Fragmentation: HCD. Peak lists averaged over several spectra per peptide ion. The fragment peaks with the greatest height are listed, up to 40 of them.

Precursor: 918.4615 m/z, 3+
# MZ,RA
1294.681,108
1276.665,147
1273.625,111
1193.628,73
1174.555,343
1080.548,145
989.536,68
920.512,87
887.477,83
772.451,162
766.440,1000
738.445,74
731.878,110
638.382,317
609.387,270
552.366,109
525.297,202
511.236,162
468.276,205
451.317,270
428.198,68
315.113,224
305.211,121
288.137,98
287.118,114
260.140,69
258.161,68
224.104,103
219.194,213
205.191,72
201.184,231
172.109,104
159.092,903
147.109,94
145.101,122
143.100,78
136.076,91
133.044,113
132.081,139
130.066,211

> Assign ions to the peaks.
451.317: y1 | 552.366: y2 | 609.387: y3 | 772.451: y4 | 887.477: y5 | 1174.555: y8 | 1273.625: y9 | 468.276: b1 | 525.297: b2 | 638.382: b3 | 766.440: b4 | 920.512: b6 | 1080.548: b7 | 1193.628: b8 | 1294.681: b9 | 1276.665: b9-H2O | 738.445: a4 | 260.140: internal-TW-CO | 288.137: internal-TW | 315.113: internal-PGC(cam) | 428.198: internal-PGC(cam)I | 133.044: Imm-C(cam) | 136.076: Imm-Y | 159.092: Imm-W | 305.211: cleaved tag

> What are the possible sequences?
(itraq8)-YGIQPGC(cam)ITWVGDDDYGTK(itraq8) [0.99]

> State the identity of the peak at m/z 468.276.
m/z 468.276 is due to b1, that is, the first residue (Y), charge 1+.

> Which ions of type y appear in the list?
y1, y2, y3, y4, y5, y8 and y9.

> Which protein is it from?
Fructoselysine 6-kinase (frlD, P45543), residues 37 to 55.